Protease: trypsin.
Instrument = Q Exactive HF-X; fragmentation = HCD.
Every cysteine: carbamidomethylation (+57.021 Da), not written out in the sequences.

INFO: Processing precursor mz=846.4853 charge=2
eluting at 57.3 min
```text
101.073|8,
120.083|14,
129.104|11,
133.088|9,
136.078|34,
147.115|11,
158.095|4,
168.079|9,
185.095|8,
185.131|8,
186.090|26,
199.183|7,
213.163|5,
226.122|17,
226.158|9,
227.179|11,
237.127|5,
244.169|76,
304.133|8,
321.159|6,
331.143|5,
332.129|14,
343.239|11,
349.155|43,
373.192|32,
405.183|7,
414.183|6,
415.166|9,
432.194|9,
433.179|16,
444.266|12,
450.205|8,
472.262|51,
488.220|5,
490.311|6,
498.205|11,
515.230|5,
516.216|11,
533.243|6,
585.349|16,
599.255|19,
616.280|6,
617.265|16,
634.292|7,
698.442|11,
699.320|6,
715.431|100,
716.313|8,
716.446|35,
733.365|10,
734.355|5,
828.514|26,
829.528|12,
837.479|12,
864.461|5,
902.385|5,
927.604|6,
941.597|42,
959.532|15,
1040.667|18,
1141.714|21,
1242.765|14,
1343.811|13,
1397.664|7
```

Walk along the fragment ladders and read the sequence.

The 2+ precursor at m/z 846.4853 corresponds to a neutral mass of 1690.956 Da.

The y-ion series, read from the C-terminus, with a start of 19.018 (water plus a proton):
y1 147.115: +128.097 = K
y2 244.169: +97.054 = P
y3 343.239: +99.070 = V
y4 490.311: +147.072 = F
y6 715.431: +225.120 = perhaps P + Q (order unknown)
y7 828.514: +113.083 = L/I
y8 941.597: +113.083 = L/I
y9 1040.667: +99.070 = V
y10 1141.714: +101.047 = T
y11 1242.765: +101.051 = T
y12 1343.811: +101.046 = T
Final y -> MH+: 348.15 = unidentified residues

b series, N-terminal residue first, counted from a proton (1.007):
b2 186.090: +185.083 = perhaps A + N, or G + Q (order unknown)
b3 349.155: +163.065 = Y
b4 450.205: +101.050 = T
b 864.461: +414.256 = unidentified residues

These steps get as far as {185.083}YTTTVLL{225.120}FVPK, leaving the gaps open. Each L may be isoleucine.

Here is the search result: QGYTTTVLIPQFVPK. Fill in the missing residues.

- QG: calculated 185.080, observed 185.083
- PQ: calculated 225.111, observed 225.120
Whole peptide: calculated 1690.929 Da, measured 1690.956.

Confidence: very strong
Assignments: 715.431: y6; 244.169: y2; 472.262: internal PQFV; 349.155: b3; 941.597: y8; 136.078: Y immonium; 373.192: internal PQF; 828.514: y7; 186.090: b2; 1141.714: y10; 1040.667: y9; 226.122: internal PQ; 433.179: b4-NH3; 959.532: b9-H2O; 120.083: F immonium; 332.129: b3-NH3; 1242.765: y11; 1343.811: y12; 837.479: precursor-H2O++; 147.115: y1; 343.239: y3; 227.179: internal LI; 129.104: y1-H2O; 733.365: b7-H2O; 226.158: y2-H2O; 432.194: b4-H2O; 168.079: b2-H2O; 450.205: b4; 101.073: a1; 199.183: internal LI-CO; 634.292: b6-H2O; 490.311: y4; 533.243: b5-H2O; 321.159: a3; 213.163: internal VL; 331.143: b3-H2O; 864.461: b8; 158.095: a2